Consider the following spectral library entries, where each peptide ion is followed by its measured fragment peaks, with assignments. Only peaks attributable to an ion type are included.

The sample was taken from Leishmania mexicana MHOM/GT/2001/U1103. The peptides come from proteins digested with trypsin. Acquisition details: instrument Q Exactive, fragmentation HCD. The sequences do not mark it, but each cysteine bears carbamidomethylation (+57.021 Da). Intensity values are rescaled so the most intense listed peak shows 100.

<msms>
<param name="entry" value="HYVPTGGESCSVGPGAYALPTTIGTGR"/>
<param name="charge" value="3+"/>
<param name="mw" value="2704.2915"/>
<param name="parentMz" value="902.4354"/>
<productMz>199.108 207.112 212.103 226.118 235.107 273.136 282.145 283.141 300.156 301.128 382.184 389.182 390.210 400.197 442.194 460.221 503.294 529.225 598.298 604.340 705.389 712.340 784.431 785.416 802.441 841.380 915.525 928.414 986.563 1088.447 1149.625 1157.468 1175.478 1220.659 1246.546 1256.533 1274.549 1277.687 1331.561 1374.737 1431.762</productMz>
<intensity>3 3 8 10 5 5 4 7 3 17 23 4 11 19 7 6 5 3 4 5 7 5 3 6 100 10 25 4 30 3 27 9 8 6 5 6 13 6 11 14 16</intensity>
<ann>"int(PT)" "int(AY-CO)" "int(GPG)" "int(PGA)" "int(AY)" "a2" "int(PTT-H2O)" "int(GPGA)" "int(PTT)" "b2" "b3-H2O" "int(PGAY)" "y4" "b3" "int(PTGGE)" "int(PGAYA)" "y5" "int(PTGGES)" "b5" "y6" "y7" "b7" "y8-H2O" "y8-NH3" "y8" "b8" "y9" "b9" "y10" "b10" "y11" "b11-H2O" "b11" "y12" "a12" "b12-H2O" "b12" "y13" "b13" "y14" "y15"</ann>
</msms>
Posterior probability: 0.99

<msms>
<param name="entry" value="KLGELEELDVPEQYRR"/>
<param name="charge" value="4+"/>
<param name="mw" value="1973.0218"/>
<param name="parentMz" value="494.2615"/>
<productMz>187.072 197.128 199.108 201.123 215.139 225.123 227.102 229.117 241.082 243.133 259.092 300.155 311.674 340.150 355.161 358.162 372.176 376.196 400.255 410.239 416.209 424.722 428.250 429.197 474.256 477.255 513.339 523.324 531.769 541.334 588.309 605.315 622.342 642.382 643.827 652.833 670.377 674.324 734.358 751.381 771.422 781.405 799.419 831.410 848.436 1027.526</productMz>
<intensity>7 14 14 11 14 11 16 12 13 12 9 20 11 11 11 6 5 7 8 10 21 100 25 6 82 8 20 8 46 34 20 20 6 9 7 11 27 17 26 8 7 7 29 52 25 8</intensity>
<ann>"int(GE)" "int(VP)" "int(PE-CO)" "int(LD-CO)" "int(EL-CO)" "int(EL-H2O)" "int(PE)" "int(LD)" "int(EE-H2O)" "int(EL)" "int(EE)" "int(LGE)" "y4 2+" "int(ELD-H2O)" "int(PEQ)" "int(ELD)" "int(ELE)" "y5 2+" "a4" "b4-H2O" "y6-NH3 2+" "y6 2+" "b4" "int(GELE)" "y7 2+" "y3-NH3" "a5" "b5-H2O" "y8 2+" "b5" "y9 2+" "y4-NH3" "y4" "a6" "y10-H2O 2+" "y10 2+" "b6" "int(PEQYR)" "y5-NH3" "y5" "a7" "b7-H2O" "b7" "y6-NH3" "y6" "b9"</ann>
</msms>
Posterior probability: 0.99

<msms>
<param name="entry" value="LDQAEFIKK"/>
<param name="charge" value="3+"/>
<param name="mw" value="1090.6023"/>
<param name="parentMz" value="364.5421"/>
<productMz>201.123 229.117 257.196 258.181 275.208 315.127 323.699 348.155 357.176 388.291 423.247 423.743 535.360 646.391 664.402 735.439 846.469</productMz>
<intensity>38 24 29 13 100 15 10 69 10 35 12 14 46 12 26 51 9</intensity>
<ann>"a2" "b2" "y2-H2O" "y2-NH3" "y2" "int(DQA)" "y5-H2O 2+" "int(AEF)" "b3" "y3" "y7-H2O 2+" "y7-NH3 2+" "y4" "y5-H2O" "y5" "y6" "y7-NH3"</ann>
</msms>
Posterior probability: 0.99

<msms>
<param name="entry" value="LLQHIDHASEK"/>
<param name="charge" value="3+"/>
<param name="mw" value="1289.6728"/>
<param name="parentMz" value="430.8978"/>
<productMz>199.180 209.103 227.176 258.147 324.129 363.187 366.177 379.209 411.162 434.224 437.214 468.730 503.234 524.245 553.275 571.284 686.307 781.387 799.392 936.456</productMz>
<intensity>100 24 9 31 27 51 61 32 9 60 23 36 10 37 20 63 61 10 58 34</intensity>
<ann>"a2" "y4-NH3 2+" "b2" "y2-H2O" "int(DHA)" "y3" "int(HID)" "int(LQH)" "int(DHAS)" "y4" "int(IDHA)" "y8 2+" "int(HIDH)" "y9-NH3 2+" "y5-H2O" "y5" "y6" "y7-H2O" "y7" "y8"</ann>
</msms>
Posterior probability: 0.99